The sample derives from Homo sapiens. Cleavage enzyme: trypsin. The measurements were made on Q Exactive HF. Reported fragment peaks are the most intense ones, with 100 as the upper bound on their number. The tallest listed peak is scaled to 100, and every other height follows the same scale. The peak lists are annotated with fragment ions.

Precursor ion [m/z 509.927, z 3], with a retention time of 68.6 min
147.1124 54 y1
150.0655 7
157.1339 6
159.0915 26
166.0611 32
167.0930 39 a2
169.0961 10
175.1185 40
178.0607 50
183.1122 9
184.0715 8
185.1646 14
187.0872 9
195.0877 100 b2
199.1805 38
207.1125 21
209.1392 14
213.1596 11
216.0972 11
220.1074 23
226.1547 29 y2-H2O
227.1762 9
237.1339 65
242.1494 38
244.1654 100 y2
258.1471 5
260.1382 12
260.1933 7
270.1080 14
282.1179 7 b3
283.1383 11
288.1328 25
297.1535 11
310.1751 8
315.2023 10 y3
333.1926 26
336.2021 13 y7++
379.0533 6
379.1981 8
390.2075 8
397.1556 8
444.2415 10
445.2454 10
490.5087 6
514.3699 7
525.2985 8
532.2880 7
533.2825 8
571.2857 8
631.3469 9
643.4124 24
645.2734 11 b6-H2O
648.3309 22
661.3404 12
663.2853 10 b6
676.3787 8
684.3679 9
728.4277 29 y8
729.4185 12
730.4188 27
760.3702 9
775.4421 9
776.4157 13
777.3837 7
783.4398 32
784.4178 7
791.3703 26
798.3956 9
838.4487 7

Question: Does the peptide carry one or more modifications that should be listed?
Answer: No, none to report.

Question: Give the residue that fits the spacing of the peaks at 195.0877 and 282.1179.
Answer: Observed 87.0302, residue mass 87.0320, matched to serine (S).

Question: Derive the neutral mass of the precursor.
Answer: Neutral mass: 1526.759 Da; formula: (m/z − 1.00728) × 3.

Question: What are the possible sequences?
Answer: GHSFSFHGAALTAPK
Probability correct: 0.99